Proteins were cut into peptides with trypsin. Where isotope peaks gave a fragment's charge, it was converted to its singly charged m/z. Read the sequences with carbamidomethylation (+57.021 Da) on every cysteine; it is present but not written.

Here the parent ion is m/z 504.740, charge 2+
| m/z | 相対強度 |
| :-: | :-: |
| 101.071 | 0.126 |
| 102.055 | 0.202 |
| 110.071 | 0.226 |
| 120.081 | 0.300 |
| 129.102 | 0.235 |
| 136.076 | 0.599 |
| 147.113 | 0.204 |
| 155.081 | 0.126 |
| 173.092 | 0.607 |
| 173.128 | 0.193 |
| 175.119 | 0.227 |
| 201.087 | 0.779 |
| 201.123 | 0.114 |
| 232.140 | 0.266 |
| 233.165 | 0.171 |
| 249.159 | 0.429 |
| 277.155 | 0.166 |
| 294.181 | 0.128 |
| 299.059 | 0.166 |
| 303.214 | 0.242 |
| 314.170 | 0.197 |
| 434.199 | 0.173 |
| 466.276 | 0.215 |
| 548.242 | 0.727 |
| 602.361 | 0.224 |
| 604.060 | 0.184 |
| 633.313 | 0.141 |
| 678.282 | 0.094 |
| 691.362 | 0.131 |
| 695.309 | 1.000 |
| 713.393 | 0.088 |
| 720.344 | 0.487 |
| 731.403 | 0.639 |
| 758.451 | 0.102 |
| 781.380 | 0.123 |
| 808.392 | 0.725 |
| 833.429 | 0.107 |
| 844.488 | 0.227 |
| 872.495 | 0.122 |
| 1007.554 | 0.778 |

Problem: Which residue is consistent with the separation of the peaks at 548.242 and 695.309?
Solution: The gap comes to 147.067. The residue that fits is phenylalanine (F), residue mass 147.068.

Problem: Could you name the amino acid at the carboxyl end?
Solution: Arginine [R].

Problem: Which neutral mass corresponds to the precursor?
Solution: From (m/z − 1.00728) × 2 we get 1007.465 Da.

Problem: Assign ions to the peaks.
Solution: 175.119 is y1 +R, 232.140 is y2 +G, 434.199 is y4 +SD, 548.242 is y5 +N, 695.309 is y6 +F, 808.392 is y7 +L, 201.087 is b2 +AE, 314.170 is b3 +L, 678.282 is y6-NH3, 173.092 is a2, 102.055 is imm E, 120.081 is imm F

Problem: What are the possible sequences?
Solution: {"AELFNSDGR": "high"}

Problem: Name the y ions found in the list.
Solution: y1, y2, y4, y5, y6 and y7.

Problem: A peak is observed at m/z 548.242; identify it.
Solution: m/z 548.242 is labelled y5, which refers to the last 5 residues (NSDGR), charge 1+.

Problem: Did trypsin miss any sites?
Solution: None present.

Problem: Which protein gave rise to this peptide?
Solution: Protein FLX-like 3 isoform X1 (LOC104211280, A0A1U7V8N2, Nicotiana sylvestris), residues 212 to 220; it is shared, with other genes numbering 1.